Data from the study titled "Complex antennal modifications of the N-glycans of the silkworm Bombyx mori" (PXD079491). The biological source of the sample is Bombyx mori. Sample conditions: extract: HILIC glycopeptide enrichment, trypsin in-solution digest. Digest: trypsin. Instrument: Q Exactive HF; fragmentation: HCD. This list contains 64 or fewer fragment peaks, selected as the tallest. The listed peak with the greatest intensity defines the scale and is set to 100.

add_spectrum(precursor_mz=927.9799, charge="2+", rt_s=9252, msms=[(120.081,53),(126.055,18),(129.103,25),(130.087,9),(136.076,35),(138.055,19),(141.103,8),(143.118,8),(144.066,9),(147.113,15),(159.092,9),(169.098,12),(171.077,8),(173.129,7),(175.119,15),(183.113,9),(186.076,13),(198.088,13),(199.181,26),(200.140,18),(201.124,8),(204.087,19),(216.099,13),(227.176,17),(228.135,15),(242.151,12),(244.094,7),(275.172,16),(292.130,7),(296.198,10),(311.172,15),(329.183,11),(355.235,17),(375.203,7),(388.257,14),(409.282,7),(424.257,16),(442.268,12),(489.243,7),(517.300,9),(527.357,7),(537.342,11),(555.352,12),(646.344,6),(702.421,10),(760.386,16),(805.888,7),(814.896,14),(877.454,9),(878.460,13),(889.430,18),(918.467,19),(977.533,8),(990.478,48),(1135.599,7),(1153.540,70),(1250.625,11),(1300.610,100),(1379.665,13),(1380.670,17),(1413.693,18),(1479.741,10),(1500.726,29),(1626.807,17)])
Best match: LLQSLFYTENEELGAK (0.99)
Mods: none
Molecular formula: C84H131N19O28
Observed mass: 1853.945 Da
Residues whose order the peaks leave open: G14-A15
Ions assigned: 147.11: y(1), 275.17: y(3), 388.26: y(4), 517.30: y(5), 646.34: y(6), 760.39: y(7), 889.43: y(8), 990.48: y(9), 1153.54: y(10), 1300.61: y(11), 1413.69: y(12), 1500.73: y(13), 814.90: y(14)++, 227.18: b(2), 355.24: b(3), 442.27: b(4), 555.35: b(5), 702.42: b(6), 129.10: y(1)-H2O, 130.09: y(1)-NH3, 200.14: y(2)-H2O, 201.12: y(2)-NH3, 805.89: y(14)-H2O++, 424.26: b(4)-H2O, 537.34: b(5)-H2O, 199.18: a(2), 527.36: a(5), 198.09: internal QS-H2O, 216.10: internal QS, 242.15: internal LQ, 244.09: internal EN, 311.17: internal LQS-H2O, 329.18: internal LQS, 120.08: immonium F, 136.08: immonium Y